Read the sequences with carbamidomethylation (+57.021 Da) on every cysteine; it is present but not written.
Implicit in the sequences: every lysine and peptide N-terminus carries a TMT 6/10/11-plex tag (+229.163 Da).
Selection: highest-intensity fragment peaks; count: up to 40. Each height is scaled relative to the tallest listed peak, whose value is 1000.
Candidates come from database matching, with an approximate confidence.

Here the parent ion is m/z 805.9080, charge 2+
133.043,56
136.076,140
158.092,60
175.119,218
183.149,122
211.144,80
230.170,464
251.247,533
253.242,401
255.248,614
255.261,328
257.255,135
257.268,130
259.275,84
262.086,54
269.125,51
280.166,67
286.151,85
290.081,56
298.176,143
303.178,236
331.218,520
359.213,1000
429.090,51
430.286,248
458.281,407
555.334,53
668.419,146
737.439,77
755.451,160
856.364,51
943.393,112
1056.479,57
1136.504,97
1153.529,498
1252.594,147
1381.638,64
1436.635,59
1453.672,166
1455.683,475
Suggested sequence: EVPLSYTCEQR 99%
Modified residues: only the fixed ones; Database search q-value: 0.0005; Neutral mass: 1609.801 Da; Order taken from the database: Y6-E9
Assignments:
mz,ion
175.119,y1
303.178,y2
856.364,y6
943.393,y7
1056.479,y8
1153.529,y9
1252.594,y10
359.213,b1
458.281,b2
555.334,b3
668.419,b4
755.451,b5
158.092,y1-NH3
286.151,y2-NH3
1136.504,y9-NH3
737.439,b5-H2O
331.218,a1
430.286,a2
183.149,int. PL-CO
211.144,int. PL
262.086,int. TC
280.166,int. PLS-H2O
290.081,int. CE
298.176,int. PLS
133.043,immonium C(cam)
136.076,immonium Y
230.170,cleaved tag

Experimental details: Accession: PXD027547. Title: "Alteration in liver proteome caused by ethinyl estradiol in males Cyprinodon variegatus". The sample comes from Cyprinodon variegatus. Sample details: run type: fraction series; material: liver; sex: male; TMT mix: 5 ethinyl estradiol 100 ng/L pools and 5 solvent control (DMSO) pools; time: 7 days exposure. The digest was prepared with trypsin. MS instrument: LTQ Orbitrap Elite.